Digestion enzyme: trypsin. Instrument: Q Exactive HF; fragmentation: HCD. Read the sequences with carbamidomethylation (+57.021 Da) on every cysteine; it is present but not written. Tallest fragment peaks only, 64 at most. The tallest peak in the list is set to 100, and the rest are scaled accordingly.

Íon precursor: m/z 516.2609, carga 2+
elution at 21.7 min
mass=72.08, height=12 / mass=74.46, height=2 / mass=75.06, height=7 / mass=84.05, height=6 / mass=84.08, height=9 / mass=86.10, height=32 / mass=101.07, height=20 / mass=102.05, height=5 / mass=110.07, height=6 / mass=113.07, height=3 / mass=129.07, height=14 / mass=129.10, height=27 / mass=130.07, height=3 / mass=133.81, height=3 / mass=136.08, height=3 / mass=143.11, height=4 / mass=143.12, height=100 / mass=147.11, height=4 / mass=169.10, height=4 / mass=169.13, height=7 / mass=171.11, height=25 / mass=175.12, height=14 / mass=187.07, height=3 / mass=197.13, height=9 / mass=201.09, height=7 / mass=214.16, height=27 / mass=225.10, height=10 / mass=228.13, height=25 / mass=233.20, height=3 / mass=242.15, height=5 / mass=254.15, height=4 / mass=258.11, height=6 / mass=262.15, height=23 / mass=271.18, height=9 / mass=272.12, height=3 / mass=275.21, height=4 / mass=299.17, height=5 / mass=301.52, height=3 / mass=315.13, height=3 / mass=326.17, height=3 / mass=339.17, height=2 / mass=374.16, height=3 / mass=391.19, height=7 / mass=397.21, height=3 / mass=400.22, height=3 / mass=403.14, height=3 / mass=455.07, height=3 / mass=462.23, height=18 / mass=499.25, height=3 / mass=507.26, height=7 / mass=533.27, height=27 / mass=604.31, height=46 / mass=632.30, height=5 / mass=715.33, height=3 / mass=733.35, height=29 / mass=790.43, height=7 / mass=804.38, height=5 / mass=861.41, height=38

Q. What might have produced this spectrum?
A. GIGAEAAAESR, probability 99%

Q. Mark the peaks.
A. imm E-H2O (84.05), imm L/I (86.10), int(GA-CO) (101.07), imm E (102.05), int(GA) (129.07), a2 (143.12), b2 (171.11), y1 (175.12), int(AE) (201.09), b3 (228.13), int(IGA) (242.15), int(GAE) (258.11), y2 (262.15), a4 (271.18), int(AEA) (272.12), b4 (299.17), y3 (391.19), y4 (462.23), b6 (499.25), precursor-H2O++ (507.26), y5 (533.27), y6 (604.31), y7-H2O (715.33), y7 (733.35), y8 (804.38), y9 (861.41)

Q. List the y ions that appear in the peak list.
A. y1, y2, y3, y4, y5, y6, y7, y8 and y9.